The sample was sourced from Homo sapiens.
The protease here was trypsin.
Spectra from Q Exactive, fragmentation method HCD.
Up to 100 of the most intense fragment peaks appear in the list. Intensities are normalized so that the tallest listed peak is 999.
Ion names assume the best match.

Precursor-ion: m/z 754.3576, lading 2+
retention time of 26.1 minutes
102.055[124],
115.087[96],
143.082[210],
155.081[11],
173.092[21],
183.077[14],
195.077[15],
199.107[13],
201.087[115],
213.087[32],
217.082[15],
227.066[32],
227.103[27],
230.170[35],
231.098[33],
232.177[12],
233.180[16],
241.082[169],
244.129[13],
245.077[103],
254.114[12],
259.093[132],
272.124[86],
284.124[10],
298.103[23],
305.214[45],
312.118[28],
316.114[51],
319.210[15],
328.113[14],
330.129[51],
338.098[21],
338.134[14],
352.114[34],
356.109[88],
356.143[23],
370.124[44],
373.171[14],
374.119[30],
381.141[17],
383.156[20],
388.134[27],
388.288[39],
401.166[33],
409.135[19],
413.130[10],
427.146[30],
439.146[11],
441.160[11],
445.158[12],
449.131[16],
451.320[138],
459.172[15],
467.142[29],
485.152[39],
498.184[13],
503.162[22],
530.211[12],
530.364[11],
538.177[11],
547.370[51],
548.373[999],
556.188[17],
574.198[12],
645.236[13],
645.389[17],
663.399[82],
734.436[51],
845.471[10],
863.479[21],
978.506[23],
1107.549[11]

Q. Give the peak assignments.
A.
451.320  y1 +K[+304.2071]
548.373  y2 +P
663.399  y3 +D
734.436  y4 +A
863.479  y5 +E
978.506  y6 +D
1107.549  y7 +E
143.082  b2 +AA
272.124  b3 +E
401.166  b4 +E
530.211  b5 +E
645.236  b6 +D
530.364  y2-H2O
645.389  y3-H2O
845.471  y5-H2O
254.114  b3-H2O
383.156  b4-H2O
115.087  a2
244.129  a3
373.171  a4
173.092  int AE-CO
183.077  int AE-H2O
201.087  int AE
213.087  int DP
217.082  int ED-CO
227.066  int ED-H2O
231.098  int EE-CO
241.082  int EE-H2O
245.077  int ED
259.093  int EE
284.124  int ADP
298.103  int DEA-H2O
312.118  int AEE-H2O
316.114  int DEA
330.129  int AEE
356.109  int EED-H2O
370.124  int EEE-H2O
374.119  int EED
388.134  int EEE
445.158  int EDEA
459.172  int AEEE
503.162  int EEED
102.055  immonium E
305.214  whole tag

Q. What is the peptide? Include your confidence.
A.
* AAEEEDEADPK[+304.2071] (0.99)

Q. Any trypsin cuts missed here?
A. No missed cleavages.